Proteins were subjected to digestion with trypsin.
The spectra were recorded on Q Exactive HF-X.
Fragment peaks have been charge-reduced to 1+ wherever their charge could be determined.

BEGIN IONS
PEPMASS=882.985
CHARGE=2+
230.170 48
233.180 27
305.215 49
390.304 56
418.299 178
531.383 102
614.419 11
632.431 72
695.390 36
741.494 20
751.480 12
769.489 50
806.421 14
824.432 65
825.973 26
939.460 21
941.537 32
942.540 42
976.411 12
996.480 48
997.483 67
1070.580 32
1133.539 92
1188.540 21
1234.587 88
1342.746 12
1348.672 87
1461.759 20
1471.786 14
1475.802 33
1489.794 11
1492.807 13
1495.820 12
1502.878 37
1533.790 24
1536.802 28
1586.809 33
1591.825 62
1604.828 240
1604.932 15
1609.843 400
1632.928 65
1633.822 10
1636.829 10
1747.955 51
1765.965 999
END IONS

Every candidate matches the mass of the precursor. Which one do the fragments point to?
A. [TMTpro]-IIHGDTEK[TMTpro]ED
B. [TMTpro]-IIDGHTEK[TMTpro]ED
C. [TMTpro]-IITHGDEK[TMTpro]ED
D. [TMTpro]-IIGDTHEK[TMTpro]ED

Answer C: [TMTpro]-IITHGDEK[TMTpro]ED. In terms of matched b and y ions, the counts are 8 for A, 8 for B, 13 for C and 8 for D.

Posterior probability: 99%
Assignments: 695.390 y3, 824.432 y4, 939.460 y5, 996.480 y6, 1133.539 y7, 1234.587 y8, 418.299 b1, 531.383 b2, 632.431 b3, 769.489 b4, 941.537 b6, 1070.580 b7, 1502.878 b8, 806.421 y4-H2O, 614.419 b3-H2O, 751.480 b4-H2O, 390.304 a1, 741.494 a4, 305.215 whole tag